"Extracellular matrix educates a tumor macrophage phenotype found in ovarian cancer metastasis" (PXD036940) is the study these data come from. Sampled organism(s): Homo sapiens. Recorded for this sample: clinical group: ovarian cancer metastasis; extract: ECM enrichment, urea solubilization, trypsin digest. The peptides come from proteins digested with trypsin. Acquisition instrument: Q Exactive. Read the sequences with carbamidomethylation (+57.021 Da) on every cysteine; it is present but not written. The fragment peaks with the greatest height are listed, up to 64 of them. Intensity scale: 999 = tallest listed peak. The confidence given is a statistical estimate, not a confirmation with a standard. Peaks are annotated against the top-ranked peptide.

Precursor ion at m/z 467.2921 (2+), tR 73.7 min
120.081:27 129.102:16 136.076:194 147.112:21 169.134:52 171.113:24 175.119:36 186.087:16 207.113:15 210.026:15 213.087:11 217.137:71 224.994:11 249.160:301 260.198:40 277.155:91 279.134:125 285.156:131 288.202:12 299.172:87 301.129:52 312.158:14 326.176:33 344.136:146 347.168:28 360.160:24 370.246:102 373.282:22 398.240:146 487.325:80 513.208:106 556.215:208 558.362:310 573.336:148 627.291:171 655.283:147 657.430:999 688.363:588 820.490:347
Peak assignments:
ion	m/z
y1 +K	147.112
y2 +I	260.198
y3 +L	373.282
y4 +N	487.325
y5 +A	558.362
y6 +V	657.430
y7 +Y	820.490
b2 +LY	277.155
y1-H2O	129.102
a2	249.160
int(VA)	171.113
int(AN)	186.087
int(VAN)	285.156
int(ANL)	299.172
int(VANL)	398.240
immonium Y	136.076
Possible peptides:
#1 LYVANLIK, firm, 99%
Calculated monoisotopic mass: 932.5695 Da | Mass error: +0.2 ppm | Matched intensity: 57% | Precursor neutral mass: 932.570 Da | Peptide ends: one end was not made by the enzyme | Stretches of unproven order: none